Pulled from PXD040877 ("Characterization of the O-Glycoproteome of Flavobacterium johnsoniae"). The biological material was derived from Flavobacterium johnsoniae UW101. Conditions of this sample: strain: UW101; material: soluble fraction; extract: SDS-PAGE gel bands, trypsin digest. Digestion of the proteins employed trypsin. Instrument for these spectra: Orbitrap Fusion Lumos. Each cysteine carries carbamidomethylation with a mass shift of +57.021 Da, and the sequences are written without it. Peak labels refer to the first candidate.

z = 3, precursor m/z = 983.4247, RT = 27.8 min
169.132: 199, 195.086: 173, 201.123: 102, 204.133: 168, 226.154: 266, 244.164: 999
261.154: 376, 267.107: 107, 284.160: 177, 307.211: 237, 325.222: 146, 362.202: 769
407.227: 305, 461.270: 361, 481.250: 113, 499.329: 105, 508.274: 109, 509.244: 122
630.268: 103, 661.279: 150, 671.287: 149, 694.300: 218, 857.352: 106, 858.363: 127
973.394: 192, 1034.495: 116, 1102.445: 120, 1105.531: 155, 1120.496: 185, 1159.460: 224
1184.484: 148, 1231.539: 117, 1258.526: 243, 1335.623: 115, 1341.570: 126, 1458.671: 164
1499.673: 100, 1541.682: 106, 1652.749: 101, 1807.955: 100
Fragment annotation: 204.133 y2 +GK, 261.154 y3 +G, 362.202 y4 +T, 461.270 y5 +V, 1034.495 y10, 1105.531 y11 +A, 1335.623 y13 +TE, 226.154 b2 +KP, 325.222 b3 +V, 1184.484 b10, 661.279 b11++ +H, 307.211 b3-H2O, 1120.496 b10-CH4SO, 284.160 int PVS
Peptide: KPVSFM[Oxidation]M[Oxidation]SEDHEYTEADDETIVTGGK
Estimated confidence: very likely, 90%
Calculated monoisotopic mass: 2947.2739 Da
Intensity explained: 42%
Taxon: Flavobacterium johnsoniae
Precursor neutral mass: 2947.252 Da
Looks chimeric with: NSIGHGYEDEGVTVTYPK, 2+, precursor 983.46. Ions: 244.164 y2, 407.227 y3, 508.274 y4, 509.244 b5, 973.394 b9, 1102.445 b10, 1159.460 b11, 1258.526 b12